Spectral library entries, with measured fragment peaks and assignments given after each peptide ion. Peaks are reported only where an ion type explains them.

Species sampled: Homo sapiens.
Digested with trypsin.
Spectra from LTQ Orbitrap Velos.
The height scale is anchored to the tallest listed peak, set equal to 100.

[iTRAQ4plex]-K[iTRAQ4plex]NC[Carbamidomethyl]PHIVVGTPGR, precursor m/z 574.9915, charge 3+
110.071/10 <imm H>, 145.108/3 <cleaved tag>, 158.093/2 <y1-NH3>,
175.119/8 <y1>, 207.125/9 <int PH-CO>, 235.119/5 <int PH>,
312.167/18 <y3-NH3>, 329.194/7 <y3>, 346.194/17 <b3²⁺>,
394.720/4 <b4²⁺>, 430.243/3 <y4>, 454.741/2 <b5-NH3²⁺>,
463.251/100 <b5²⁺>, 468.277/1 <y9²⁺>, 469.250/4 <y5-H2O>,
487.264/23 <y5>, 519.793/23 <b6²⁺>, 531.352/3 <b2>,
568.321/4 <y6-H2O>, 569.328/14 <b7²⁺>, 586.332/40 <y6>,
618.861/2 <b8²⁺>, 663.387/4 <a3>, 667.395/4 <y7-H2O>,
685.401/67 <y7>, 691.382/7 <b3>, 780.479/2 <y8-H2O>,
798.485/26 <y8>, 897.499/2 <a5>, 925.494/5 <b5>,
935.547/3 <y9>
Confidence: confident

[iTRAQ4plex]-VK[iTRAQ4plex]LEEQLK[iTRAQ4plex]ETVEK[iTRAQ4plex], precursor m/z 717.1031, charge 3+
145.107/36 <cleaved tag>, 291.215/100 <y1>, 402.245/17 <y2-H2O>,
420.257/33 <y2>, 444.275/11 <b5²⁺>, 508.304/26 <b6²⁺>,
511.309/32 <y6²⁺>, 516.375/21 <b2>, 519.327/19 <y3>,
567.853/21 <y7²⁺>, 620.375/43 <y4>, 623.372/15 <y8-NH3²⁺>,
629.460/11 <b3>, 631.882/11 <y8²⁺>, 636.044/8 <y12³⁺>,
696.403/20 <y9²⁺>, 700.947/50 <b8²⁺>, 711.103/34 <precursor-H2O³⁺>,
731.408/16 <y5-H2O>, 749.415/45 <y5>, 758.500/17 <b4>,
760.927/14 <y10²⁺>, 765.466/42 <b9²⁺>, 806.984/17 <b10-H2O²⁺>,
815.989/13 <b10²⁺>, 817.469/18 <y11²⁺>, 856.520/7 <b11-H2O²⁺>,
865.528/13 <b11²⁺>, 887.544/20 <b5>, 930.045/22 <b12²⁺>,
953.563/21 <y12²⁺>, 1015.601/8 <b6>, 1021.620/8 <y6>,
1128.683/8 <b7>
Confidence: confident

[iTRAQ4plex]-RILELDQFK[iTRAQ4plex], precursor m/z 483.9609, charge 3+
102.055/4 <imm E>, 120.081/29 <imm F>, 145.108/13 <cleaved tag>,
207.651/4 <b2²⁺>, 244.093/5 <int DQ>, 264.194/11 <b3²⁺>,
291.216/100 <y1>, 328.715/63 <b4²⁺>, 385.258/16 <b5²⁺>,
397.269/5 <b2-NH3>, 433.767/6 <b6-H2O²⁺>, 438.285/54 <y2>,
442.771/64 <b6²⁺>, 477.959/4 <precursor-H2O³⁺>, 478.288/8 <precursor-NH3³⁺>,
499.385/4 <a3>, 506.801/6 <b7²⁺>, 510.354/14 <b3-NH3>,
527.381/10 <b3>, 548.335/10 <y3-H2O>, 549.317/65 <y3-NH3>,
566.344/11 <y3>, 628.428/11 <a4>, 639.396/10 <b4-NH3>,
656.423/52 <b4>, 681.373/14 <y4>, 741.515/5 <a5>,
769.508/7 <b5>, 884.536/20 <b6>
Confidence: confident

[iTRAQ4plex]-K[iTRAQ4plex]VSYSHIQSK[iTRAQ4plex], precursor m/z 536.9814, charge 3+
110.070/92 <imm H>, 136.075/4 <imm Y>, 145.107/10 <cleaved tag>,
197.102/10 <int SH-CO>, 223.154/11 <int HI-CO>, 225.097/8 <int SH>,
242.148/5 <int IQ>, 251.149/8 <int HI>, 291.213/41 <y1>,
293.199/4 <b3-H2O²⁺>, 302.206/11 <b3²⁺>, 360.235/5 <y2-H2O>,
378.245/91 <y2>, 378.726/24 <y5²⁺>, 383.737/11 <b4²⁺>,
417.304/9 <b1>, 418.247/17 <b5-H2O²⁺>, 422.242/7 <y6²⁺>,
427.252/23 <b5²⁺>, 486.776/61 <b6-H2O²⁺>, 488.292/45 <y3-H2O>,
489.276/100 <y3-NH3>, 495.781/80 <b6²⁺>, 506.303/80 <y3>,
516.372/11 <b2>, 530.981/13 <precursor-H2O³⁺>, 531.311/16 <precursor-NH3³⁺>,
552.323/14 <b7²⁺>, 585.398/8 <b3-H2O>, 603.405/8 <b3>,
616.351/9 <b8²⁺>, 619.387/89 <y4>, 738.472/14 <a4>,
748.457/13 <b4-H2O>, 756.446/10 <y5>, 766.467/18 <b4>,
825.502/9 <a5>, 835.487/58 <b5-H2O>, 843.475/5 <y6>,
853.498/39 <b5>, 962.562/5 <a6>, 972.546/4 <b6-H2O>,
990.557/5 <b6>
Confidence: confident